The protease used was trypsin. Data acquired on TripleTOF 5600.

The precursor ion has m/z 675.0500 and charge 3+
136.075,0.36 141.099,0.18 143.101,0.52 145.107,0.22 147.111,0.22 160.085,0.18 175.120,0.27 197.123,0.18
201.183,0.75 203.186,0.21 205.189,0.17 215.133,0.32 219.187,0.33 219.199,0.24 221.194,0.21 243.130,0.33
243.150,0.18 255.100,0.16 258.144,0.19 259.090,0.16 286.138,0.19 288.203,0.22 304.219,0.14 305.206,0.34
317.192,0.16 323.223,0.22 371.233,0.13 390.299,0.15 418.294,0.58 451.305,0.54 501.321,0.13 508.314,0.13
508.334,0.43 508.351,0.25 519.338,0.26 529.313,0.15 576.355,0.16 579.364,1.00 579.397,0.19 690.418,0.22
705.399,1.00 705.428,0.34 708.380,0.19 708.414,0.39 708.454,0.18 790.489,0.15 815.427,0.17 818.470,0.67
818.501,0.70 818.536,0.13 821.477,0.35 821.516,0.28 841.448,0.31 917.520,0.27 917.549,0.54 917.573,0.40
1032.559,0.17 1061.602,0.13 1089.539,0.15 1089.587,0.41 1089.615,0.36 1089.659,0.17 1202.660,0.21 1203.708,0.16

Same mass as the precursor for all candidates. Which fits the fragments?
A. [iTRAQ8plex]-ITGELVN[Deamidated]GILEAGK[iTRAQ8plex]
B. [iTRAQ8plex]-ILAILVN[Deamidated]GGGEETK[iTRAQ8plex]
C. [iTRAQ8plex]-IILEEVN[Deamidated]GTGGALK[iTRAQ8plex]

A, [iTRAQ8plex]-ITGELVN[Deamidated]GILEAGK[iTRAQ8plex]. The matched b and y ions number 14 for A, 2 for B and 2 for C.

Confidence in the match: confident, 98%
Annotation:
ion	m/z
internal N[Deamidated]GI	286.138
tag ion	305.206
a1	390.299
b1	418.294
y1	451.305
b2-H2O	501.321
y2	508.334
b2	519.338
b3	576.355
y3	579.364
y4-H2O	690.418
b4	705.399
y4	708.414
a5	790.489
b5	818.501
y5	821.516
b6	917.549
b7	1032.559
a8	1061.602
b8	1089.615
b9	1202.660